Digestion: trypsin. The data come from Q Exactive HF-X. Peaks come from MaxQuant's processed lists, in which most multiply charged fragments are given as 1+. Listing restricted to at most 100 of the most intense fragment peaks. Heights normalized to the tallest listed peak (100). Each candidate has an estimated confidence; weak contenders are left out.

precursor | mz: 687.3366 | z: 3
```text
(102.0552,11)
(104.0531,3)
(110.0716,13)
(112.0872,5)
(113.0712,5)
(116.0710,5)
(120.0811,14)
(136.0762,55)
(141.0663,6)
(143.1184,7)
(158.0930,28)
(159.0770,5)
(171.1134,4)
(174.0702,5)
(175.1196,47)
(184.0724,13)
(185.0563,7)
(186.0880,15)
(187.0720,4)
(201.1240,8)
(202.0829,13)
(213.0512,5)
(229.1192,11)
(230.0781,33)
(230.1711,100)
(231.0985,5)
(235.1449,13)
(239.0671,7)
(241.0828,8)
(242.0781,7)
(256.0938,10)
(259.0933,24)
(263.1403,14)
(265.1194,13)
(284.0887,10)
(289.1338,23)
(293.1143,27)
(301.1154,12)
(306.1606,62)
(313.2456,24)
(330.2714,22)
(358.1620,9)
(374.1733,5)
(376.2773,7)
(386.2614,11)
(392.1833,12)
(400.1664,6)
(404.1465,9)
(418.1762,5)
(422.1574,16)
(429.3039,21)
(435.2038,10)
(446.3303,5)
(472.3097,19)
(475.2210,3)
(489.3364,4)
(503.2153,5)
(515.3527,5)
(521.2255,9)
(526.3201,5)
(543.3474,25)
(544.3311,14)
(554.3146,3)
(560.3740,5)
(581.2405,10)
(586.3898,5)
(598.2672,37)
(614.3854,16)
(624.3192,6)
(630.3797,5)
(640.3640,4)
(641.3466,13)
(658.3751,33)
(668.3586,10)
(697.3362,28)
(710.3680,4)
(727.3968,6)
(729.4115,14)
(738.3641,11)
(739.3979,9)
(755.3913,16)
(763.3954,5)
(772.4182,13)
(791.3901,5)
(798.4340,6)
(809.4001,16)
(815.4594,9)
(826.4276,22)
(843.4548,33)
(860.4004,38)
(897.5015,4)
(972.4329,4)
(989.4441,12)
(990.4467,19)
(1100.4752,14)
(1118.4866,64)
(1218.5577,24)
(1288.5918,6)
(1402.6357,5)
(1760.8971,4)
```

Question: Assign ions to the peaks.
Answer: 175.1196 is y1+, 306.1606 is y2+, 435.2038 is y3+, 598.2672 is y4+, 697.3362 is y5+, 860.4004 is y6+, 989.4441 is y7+, 1118.4866 is y8+, 1288.5918 is y10+, 1402.6357 is y11+, 230.0781 is b2+, 301.1154 is b3+, 658.3751 is b4+, 772.4182 is b5+, 843.4548 is b6+, 158.0930 is y1-NH3+, 289.1338 is y2-NH3+, 418.1762 is y3-NH3+, 581.2405 is y4-NH3+, 1100.4752 is y8-H2O+, 213.0512 is b2-NH3+, 284.0887 is b3-NH3+, 640.3640 is b4-H2O+, 641.3466 is b4-NH3+, 755.3913 is b5-NH3+, 826.4276 is b6-NH3+, 202.0829 is a2+, 630.3797 is a4+, 815.4594 is a6+, 143.1184 is internal AV-CO, 159.0770 is internal DA-CO, 171.1134 is internal AV, 186.0880 is internal NA, 187.0720 is internal DA, 201.1240 is internal VE-CO, 229.1192 is internal VE, 231.0985 is internal EE-CO, 235.1449 is internal YV-CO, 241.0828 is internal EE-H2O, 259.0933 is internal EE, 263.1403 is internal YV, 265.1194 is internal EY-CO, 293.1143 is internal EY, 358.1620 is internal VEE, 374.1733 is internal EYV-H2O, 392.1833 is internal EYV, 404.1465 is internal EEY-H2O, 422.1574 is internal EEY, 429.3039 is internal AK[TMT6plex], 472.3097 is internal K[TMT6plex]N, 521.2255 is internal VEEY, 543.3474 is internal AK[TMT6plex]N, 544.3311 is internal DAK[TMT6plex], 614.3854 is internal AK[TMT6plex]NA, 102.0552 is immonium E, 104.0531 is immonium M, 112.0872 is immonium R-NH3, 136.0762 is immonium Y, 230.1711 is whole tag

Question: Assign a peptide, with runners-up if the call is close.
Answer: {"NDAK[TMT6plex]NAVEEYVYEMR": 0.99}

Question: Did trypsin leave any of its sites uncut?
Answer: Yes: after K4 (1 in all).